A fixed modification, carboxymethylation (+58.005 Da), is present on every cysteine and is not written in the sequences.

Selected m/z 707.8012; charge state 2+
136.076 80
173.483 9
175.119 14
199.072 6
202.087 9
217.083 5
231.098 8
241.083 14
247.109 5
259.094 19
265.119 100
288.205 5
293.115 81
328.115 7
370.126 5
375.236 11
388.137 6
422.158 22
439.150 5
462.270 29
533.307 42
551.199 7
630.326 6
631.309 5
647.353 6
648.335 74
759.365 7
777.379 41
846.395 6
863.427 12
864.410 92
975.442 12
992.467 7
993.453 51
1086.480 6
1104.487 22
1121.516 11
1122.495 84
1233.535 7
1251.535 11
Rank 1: YEEESEN(+0.98)ASSLR
Estimated probability: 0.99
Chemical formula: C57H87N15O27; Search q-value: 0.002; Protein: Paramyosin (MEDL_24660, A0A8S3RM96); Residues: 273-284; Organism: Mytilus edulis; Precursor neutral mass: 1413.588 Da; Stretches of unproven order: none
Explained peaks: 175.119 [y1]; 288.205 [y2]; 375.236 [y3]; 462.270 [y4]; 533.307 [y5]; 648.335 [y6]; 777.379 [y7]; 864.410 [y8]; 993.453 [y9]; 1122.495 [y10]; 1251.535 [y11]; 293.115 [b2]; 422.158 [b3]; 551.199 [b4]; 630.326 [y6-H2O]; 631.309 [y6-NH3]; 759.365 [y7-H2O]; 846.395 [y8-H2O]; 975.442 [y9-H2O]; 1104.487 [y10-H2O]; 1233.535 [y11-H2O]; 265.119 [a2]; 199.072 [int ES-H2O]; 217.083 [int ES]; 231.098 [int EE-CO]; 241.083 [int EE-H2O]; 259.094 [int EE]; 370.126 [int EEE-H2O]; 388.137 [int EEE]; 136.076 [Imm-Y]

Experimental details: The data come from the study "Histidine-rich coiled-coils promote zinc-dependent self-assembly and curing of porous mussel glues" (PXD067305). The biological material was derived from Mytilus edulis. The study examines a histidine-rich mussel foot protein (mefp-12) and its role in zinc-dependent assembly and curing of mussel adhesive plaques. Gel bands of mussel glue proteins were analysed by proteomics to identify proteins. The digest was prepared with trypsin. Source instrument: Orbitrap Fusion.